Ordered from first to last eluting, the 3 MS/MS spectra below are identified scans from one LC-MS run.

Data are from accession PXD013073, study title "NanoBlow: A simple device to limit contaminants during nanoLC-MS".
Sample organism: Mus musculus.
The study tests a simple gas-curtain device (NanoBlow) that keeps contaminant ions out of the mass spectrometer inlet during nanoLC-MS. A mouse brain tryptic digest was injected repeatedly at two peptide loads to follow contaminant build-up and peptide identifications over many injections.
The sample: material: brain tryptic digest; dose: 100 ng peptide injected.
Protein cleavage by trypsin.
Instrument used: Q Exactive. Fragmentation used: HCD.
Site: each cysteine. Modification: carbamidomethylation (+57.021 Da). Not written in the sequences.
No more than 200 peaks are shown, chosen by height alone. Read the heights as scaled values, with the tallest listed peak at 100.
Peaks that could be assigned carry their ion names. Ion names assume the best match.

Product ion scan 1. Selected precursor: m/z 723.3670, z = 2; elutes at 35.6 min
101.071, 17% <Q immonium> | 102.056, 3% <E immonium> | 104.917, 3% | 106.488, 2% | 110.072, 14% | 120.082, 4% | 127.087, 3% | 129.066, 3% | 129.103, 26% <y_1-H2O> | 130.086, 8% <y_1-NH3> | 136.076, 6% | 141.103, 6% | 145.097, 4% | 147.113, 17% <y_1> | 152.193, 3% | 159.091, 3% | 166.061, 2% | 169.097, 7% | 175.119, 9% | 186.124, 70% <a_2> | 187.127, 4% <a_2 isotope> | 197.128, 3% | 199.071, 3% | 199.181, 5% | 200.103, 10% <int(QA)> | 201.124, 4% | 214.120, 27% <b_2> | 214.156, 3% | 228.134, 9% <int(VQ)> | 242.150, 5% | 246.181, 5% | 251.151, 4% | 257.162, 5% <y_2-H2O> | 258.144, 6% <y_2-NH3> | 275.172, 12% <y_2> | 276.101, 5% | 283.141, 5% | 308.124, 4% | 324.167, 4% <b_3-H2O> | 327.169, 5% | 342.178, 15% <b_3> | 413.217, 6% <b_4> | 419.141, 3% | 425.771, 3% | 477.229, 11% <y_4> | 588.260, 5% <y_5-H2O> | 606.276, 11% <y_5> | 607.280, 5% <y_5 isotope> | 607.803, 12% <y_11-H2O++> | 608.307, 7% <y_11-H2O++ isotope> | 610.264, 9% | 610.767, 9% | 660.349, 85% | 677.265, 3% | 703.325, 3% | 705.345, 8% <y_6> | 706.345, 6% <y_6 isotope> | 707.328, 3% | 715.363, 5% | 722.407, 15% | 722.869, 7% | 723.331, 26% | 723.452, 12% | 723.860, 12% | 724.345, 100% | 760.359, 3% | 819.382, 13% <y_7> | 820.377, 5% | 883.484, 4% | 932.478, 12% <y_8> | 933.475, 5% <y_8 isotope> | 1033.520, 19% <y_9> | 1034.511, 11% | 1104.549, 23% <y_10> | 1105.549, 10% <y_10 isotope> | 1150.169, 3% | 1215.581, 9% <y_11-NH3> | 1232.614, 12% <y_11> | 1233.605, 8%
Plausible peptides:
- NVQATLNVESDQK (prob. 99%)

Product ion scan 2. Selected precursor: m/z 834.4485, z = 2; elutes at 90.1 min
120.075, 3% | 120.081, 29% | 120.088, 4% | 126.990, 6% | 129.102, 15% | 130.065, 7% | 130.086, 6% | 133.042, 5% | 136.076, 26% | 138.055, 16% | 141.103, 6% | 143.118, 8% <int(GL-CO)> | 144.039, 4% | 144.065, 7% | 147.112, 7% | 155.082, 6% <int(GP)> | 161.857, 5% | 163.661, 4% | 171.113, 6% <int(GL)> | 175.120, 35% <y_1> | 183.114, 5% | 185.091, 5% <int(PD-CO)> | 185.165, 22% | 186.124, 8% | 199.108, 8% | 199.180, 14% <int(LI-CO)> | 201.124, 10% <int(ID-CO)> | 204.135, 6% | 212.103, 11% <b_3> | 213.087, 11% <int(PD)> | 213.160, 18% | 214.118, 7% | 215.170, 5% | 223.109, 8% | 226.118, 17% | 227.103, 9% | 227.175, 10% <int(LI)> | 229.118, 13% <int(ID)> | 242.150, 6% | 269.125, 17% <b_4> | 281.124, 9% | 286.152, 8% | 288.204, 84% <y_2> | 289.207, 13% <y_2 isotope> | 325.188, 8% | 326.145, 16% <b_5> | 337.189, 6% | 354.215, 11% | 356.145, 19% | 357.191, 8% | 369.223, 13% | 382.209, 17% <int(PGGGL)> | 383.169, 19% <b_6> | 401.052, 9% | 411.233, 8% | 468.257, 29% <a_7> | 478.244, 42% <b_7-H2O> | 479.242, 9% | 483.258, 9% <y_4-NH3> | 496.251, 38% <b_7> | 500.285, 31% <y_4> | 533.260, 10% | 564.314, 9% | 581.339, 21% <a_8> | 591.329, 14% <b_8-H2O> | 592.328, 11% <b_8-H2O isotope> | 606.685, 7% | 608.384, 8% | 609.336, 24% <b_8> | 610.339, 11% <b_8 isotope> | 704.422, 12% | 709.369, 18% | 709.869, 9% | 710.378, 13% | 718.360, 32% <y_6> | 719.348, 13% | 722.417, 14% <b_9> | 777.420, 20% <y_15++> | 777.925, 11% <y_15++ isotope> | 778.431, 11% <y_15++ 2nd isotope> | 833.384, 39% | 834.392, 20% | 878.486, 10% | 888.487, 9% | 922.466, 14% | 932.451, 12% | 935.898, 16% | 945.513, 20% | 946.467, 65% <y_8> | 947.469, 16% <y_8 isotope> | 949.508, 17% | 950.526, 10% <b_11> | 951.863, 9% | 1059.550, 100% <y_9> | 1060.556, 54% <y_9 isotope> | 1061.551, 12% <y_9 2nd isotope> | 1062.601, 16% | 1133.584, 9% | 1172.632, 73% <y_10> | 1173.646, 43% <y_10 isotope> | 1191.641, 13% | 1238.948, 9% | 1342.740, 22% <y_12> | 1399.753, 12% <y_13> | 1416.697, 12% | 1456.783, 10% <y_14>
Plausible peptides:
- GGPGGGLIIIDSMPDIR (prob. 99%)

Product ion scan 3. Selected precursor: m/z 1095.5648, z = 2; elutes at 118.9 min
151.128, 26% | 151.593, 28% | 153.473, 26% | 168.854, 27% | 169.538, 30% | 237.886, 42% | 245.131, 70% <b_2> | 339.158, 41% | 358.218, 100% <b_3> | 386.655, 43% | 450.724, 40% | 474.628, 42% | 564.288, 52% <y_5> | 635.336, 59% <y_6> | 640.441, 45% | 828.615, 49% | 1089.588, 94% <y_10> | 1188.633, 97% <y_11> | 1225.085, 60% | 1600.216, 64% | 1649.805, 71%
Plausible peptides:
- MLLLADMDVVNQLVAGGQFR (prob. 90%)